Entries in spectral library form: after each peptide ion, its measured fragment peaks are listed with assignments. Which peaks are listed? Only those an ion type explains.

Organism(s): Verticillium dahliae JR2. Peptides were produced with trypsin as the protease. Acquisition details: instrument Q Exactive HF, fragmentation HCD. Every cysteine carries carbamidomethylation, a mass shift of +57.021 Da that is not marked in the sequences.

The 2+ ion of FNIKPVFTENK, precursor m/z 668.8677
120.0812	44	Imm-F
129.1026	62	y1-18
130.0869	7	y1-17
147.1131	10	y1
169.1340	5	PV-28 internal
197.1293	9	PV internal
234.1232	6	a2
242.1873	12	IK internal
244.1295	6	y2-17
245.0924	11	b2-17
261.1561	18	y2
262.1190	100	b2
344.1978	7	PVF internal
375.2030	10	b3
390.1985	5	y3
445.2450	5	PVFT internal
481.7689	6	y8^2
491.2472	11	y4
574.2838	8	PVFTE internal
638.3134	12	y5
816.4257	5	y7-18
817.4150	7	y7-17
834.4367	71	y7
945.5007	5	y8-17
962.5343	19	y8
1075.6150	7	y9
P(correct): 0.99

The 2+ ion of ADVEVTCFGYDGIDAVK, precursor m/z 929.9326
147.1125	8	y1
183.1131	6	VT-18 internal
187.0717	16	b2
187.1079	9	DV-28 internal
201.1232	21	VT internal
215.1025	8	DV internal
229.1188	52	VE internal
246.1808	9	y2
258.1444	10	a3
262.0850	10	TC internal
268.1288	6	b3-18
286.1398	65	b3
317.2174	13	y3
328.1865	10	VEV internal
344.1460	18	DVE internal
387.1888	19	a4
397.1680	12	b4-18
415.1823	69	b4
432.2473	28	y4
486.2533	11	a5
514.2525	18	b5
602.3519	48	y6
717.3771	29	y7
880.4442	15	y8
937.4636	71	y9
1084.5321	52	y10
1227.5231	7	y11-17
1244.5665	43	y11
1345.6075	100	y12
1444.6780	31	y13
1573.7238	11	y14
P(correct): 0.99

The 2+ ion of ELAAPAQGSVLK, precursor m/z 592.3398
84.0816	4	Imm-K-17
86.0972	15	Imm-L/I
102.0556	6	a1
129.1025	8	y1-18
141.1020	6	AP-28 internal
147.1134	8	y1
169.0972	6	AP internal
215.1395	67	a2
225.1236	10	b2-18
243.1342	33	b2
260.1966	5	y2
296.1608	47	b3-18
297.1574	15	PAQ internal
314.1716	28	b3
354.1785	6	PAQG internal
400.2375	37	y8^2
435.7556	5	y9^2
441.2085	5	PAQGS internal
503.3193	11	y5
614.3515	5	y6-17
631.3792	14	y6
702.4171	16	y7
799.4686	100	y8
870.5034	15	y9
941.5439	26	y10
P(correct): 0.99